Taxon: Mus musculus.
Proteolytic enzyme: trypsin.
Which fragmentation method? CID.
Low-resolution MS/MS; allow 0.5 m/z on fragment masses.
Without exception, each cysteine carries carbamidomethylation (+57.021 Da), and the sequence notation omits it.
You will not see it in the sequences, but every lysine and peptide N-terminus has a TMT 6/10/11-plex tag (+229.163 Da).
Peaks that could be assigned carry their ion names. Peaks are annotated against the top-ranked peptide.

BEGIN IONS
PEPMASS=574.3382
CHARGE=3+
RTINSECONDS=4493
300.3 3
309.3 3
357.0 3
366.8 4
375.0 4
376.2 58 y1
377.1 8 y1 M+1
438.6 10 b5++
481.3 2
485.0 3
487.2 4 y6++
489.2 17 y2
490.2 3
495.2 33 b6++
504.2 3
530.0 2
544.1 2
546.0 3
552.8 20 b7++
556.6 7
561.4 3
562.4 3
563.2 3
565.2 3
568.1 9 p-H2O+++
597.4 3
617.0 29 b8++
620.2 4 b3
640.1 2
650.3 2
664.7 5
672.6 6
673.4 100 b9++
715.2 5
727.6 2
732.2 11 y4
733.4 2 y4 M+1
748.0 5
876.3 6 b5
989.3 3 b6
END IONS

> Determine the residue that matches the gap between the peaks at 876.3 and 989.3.
Gap: 113.0 | Match: leucine or isoleucine (L/I) | Residue mass: 113.1

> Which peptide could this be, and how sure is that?
NYLQQLDQLK
Estimated confidence: confident, 99%

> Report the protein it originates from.
Golgb1 protein (Golgb1, B2RWW2), residues 1825 to 1834.

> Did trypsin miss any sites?
No, none.

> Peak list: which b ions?
b3, b5, b6, b7, b8 and b9.

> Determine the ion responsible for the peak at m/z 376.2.
m/z: 376.2 | Ion: y1 | Description: the last residue (K), charge 1+